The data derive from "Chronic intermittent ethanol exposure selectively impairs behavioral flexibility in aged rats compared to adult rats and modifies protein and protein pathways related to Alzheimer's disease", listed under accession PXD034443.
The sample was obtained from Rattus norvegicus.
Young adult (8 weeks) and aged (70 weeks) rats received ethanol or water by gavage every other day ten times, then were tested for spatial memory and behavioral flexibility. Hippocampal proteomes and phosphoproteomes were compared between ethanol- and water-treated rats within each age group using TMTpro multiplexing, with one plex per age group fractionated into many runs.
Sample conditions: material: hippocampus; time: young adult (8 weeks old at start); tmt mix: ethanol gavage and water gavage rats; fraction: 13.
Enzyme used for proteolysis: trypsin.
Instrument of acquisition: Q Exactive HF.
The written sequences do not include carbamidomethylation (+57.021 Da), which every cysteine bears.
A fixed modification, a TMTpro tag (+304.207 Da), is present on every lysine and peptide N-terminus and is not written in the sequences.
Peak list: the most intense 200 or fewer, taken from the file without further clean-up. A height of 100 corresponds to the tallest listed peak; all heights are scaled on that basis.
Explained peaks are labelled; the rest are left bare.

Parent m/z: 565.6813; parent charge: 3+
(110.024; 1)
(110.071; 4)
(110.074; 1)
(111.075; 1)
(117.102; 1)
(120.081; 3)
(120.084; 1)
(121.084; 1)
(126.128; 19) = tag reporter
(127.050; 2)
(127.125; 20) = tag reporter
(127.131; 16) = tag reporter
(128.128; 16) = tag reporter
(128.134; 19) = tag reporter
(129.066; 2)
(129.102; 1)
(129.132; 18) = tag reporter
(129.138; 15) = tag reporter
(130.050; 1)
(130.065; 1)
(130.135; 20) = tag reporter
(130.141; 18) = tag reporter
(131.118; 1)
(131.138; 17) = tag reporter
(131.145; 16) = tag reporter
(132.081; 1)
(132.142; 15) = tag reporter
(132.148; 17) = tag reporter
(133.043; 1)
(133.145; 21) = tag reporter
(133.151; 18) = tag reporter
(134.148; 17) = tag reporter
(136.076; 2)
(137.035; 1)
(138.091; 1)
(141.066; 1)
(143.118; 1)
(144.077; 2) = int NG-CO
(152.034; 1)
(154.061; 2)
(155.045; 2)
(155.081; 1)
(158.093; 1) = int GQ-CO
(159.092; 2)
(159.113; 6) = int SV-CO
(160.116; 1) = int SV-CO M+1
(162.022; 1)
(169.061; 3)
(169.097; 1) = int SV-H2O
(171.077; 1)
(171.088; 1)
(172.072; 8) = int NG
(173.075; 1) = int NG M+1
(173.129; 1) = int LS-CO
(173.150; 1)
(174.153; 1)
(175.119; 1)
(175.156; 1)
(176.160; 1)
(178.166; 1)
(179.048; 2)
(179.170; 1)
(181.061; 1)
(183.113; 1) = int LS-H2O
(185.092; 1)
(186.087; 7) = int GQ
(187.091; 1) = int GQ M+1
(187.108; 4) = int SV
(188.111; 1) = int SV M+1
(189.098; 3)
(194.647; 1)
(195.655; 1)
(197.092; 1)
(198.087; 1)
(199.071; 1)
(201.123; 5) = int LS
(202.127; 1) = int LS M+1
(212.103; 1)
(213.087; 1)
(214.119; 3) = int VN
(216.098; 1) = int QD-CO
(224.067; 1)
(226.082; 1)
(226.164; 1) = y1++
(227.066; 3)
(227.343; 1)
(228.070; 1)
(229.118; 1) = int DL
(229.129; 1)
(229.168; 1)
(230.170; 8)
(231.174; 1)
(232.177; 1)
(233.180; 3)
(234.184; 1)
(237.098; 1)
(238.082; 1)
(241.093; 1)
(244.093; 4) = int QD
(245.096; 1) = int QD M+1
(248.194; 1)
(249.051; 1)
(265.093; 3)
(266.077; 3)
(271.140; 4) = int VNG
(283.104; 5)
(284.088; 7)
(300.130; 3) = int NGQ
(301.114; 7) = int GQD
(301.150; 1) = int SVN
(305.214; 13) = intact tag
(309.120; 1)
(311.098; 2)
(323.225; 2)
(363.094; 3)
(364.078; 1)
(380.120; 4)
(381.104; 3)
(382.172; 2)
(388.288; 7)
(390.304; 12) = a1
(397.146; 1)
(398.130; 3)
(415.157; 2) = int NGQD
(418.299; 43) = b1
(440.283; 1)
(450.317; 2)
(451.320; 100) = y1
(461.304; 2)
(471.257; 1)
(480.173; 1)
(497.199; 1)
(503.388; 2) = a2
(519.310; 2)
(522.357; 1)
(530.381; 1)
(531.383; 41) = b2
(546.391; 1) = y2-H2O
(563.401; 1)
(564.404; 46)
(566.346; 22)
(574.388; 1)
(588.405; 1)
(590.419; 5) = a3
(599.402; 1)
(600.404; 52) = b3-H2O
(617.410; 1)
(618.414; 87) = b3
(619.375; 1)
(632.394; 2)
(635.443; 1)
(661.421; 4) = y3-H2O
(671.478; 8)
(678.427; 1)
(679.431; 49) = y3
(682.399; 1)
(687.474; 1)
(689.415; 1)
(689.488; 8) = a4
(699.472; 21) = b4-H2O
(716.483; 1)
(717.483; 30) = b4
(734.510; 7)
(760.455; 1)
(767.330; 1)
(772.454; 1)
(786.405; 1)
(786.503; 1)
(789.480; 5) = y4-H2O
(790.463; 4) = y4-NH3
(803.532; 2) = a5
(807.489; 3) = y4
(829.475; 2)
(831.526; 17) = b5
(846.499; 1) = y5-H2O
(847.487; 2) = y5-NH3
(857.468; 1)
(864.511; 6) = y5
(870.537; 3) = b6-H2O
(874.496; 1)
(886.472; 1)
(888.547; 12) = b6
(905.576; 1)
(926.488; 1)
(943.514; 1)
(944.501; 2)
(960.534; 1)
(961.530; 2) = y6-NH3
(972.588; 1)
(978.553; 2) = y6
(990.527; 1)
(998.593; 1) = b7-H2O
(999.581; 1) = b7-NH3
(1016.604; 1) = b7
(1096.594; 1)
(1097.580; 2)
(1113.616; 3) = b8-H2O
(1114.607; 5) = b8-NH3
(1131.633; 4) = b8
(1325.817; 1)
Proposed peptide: ILSVNGQDLK, secure, 99%
Modifications: only the fixed ones; Formula: C63[13C]14H133N15[15N]4O22; Calculated mass: 1694.0224 Da; Explained intensity: 79%; Cleavages seen: 9 of 9; Protein match: Synaptojanin-2-binding protein (Synj2bp, Q9WVJ4); Residues: 65-74; Species: Rattus norvegicus; Measured neutral mass: 1694.022 Da; Stretches of unproven order: none